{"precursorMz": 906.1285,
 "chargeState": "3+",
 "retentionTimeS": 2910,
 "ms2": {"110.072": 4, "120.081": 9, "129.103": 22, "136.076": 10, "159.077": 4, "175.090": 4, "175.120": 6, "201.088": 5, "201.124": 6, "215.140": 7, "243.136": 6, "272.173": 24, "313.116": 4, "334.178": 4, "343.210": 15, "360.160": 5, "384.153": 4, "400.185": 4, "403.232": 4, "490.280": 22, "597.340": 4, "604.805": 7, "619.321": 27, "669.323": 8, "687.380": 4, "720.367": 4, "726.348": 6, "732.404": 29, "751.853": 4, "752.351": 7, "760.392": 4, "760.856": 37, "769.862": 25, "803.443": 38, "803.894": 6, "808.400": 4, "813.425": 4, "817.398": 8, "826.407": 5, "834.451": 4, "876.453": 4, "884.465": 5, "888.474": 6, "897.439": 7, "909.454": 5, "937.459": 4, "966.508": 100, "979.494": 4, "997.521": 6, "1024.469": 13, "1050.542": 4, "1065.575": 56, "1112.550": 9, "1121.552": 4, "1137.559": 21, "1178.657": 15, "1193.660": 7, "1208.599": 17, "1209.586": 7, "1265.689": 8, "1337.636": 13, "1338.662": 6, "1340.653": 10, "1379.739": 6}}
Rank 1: SAGTTPSHVADIAENSLVYALEFAPR
Conf.: very strong, 99%
Chemical formula: C120H186N32O40
Calculated monoisotopic mass: 2715.3504 Da
Share of listed intensity explained: 76%
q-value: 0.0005
Protein's organism: Methanococcus maripaludis
Cleavage: one end was not made by the enzyme
Order not shown by the fragments: S1-A2, G3-A10
Interpreted peaks:
imm. H 110.072
imm. F 120.081
imm. Y 136.076
b2+ 159.077
y1+ 175.120
int. AE 201.088
int. SL 201.124
int. LE-CO 215.140
int. LE 243.136
y2+ 272.173
int. VYA 334.178
y3+ 343.210
b5-H2O+ 400.185
y4+ 490.280
b13++ 604.805
y5+ 619.321
b14++ 669.323
b15++ 726.348
y6+ 732.404
b16-H2O++ 760.856
b16++ 769.862
y7+ 803.443
b17-H2O++ 817.398
b17++ 826.407
b10+ 909.454
y8+ 966.508
b11+ 1024.469
y9+ 1065.575
b12+ 1137.559
y10+ 1178.657
b13+ 1208.599
y11+ 1265.689
b14+ 1337.636
y12+ 1379.739

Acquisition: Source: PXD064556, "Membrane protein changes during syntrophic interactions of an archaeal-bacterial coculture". The study covers Nitratidesulfovibrio vulgaris str. Hildenborough and Methanococcus maripaludis S2. Recorded for this sample: treatment: monoculture; material: whole cells; medium: CCMA medium, anaerobic, 37 °C; time: stationary phase. The proteins underwent trypsin digestion. Instrument and fragmentation method: Orbitrap Exploris 480, HCD.